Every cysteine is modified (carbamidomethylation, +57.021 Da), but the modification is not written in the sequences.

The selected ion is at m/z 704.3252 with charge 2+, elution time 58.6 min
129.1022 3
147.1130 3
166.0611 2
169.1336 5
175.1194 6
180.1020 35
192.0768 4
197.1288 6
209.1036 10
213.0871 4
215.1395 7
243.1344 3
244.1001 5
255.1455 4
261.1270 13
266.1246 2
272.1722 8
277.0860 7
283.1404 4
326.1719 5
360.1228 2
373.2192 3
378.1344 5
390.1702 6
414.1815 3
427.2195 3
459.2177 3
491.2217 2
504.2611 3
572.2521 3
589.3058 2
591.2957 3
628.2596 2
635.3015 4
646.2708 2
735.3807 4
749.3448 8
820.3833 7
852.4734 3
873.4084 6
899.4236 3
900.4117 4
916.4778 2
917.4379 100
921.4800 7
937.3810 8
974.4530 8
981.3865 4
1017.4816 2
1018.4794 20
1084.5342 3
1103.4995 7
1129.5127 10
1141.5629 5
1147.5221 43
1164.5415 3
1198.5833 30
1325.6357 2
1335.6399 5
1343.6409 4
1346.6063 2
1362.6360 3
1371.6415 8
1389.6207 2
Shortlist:
1. LM[Oxidation]ETPANMMTPR (99%)
Molecular formula: C57H98N16O19S3; Precursor error: +0.2 ppm; Backbone bonds with an ion: 10 of 11; Source protein: Cytosol aminopeptidase (g.23115, A0A1B6EK62); Neutral mass: 1406.636 Da; Order not shown by the fragments: L1-M2
Annotation: 175.1194 is y1, 197.1288 is b2-CH4SO, 255.1455 is y2-NH3, 261.1270 is b2, 272.1722 is y2, 277.0860 is internal M[Oxidation]E, 283.1404 is internal PAN, 326.1719 is b3-CH4SO, 360.1228 is internal M[Oxidation]ET-H2O, 373.2192 is y3, 378.1344 is internal M[Oxidation]ET, 390.1702 is b3, 414.1815 is internal PANM, 427.2195 is b4-CH4SO, 459.2177 is y8++, 491.2217 is b4, 504.2611 is y4, 635.3015 is y5, 646.2708 is internal PANMMT, 749.3448 is y6, 820.3833 is y7, 899.4236 is y8-H2O, 900.4117 is y8-NH3, 917.4379 is y8, 1018.4794 is y9, 1129.5127 is y10-H2O, 1147.5221 is y10

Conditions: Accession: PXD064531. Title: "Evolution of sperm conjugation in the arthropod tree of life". Sample details: organism: Cuerna striata; material: spermatostyles (pooled from several males); extract: SDS-PAGE gel slice, in-gel tryptic digest; fraction: gel slice 3. Protein cleavage by trypsin. Measurements were performed with Orbitrap Fusion Lumos as the instrument.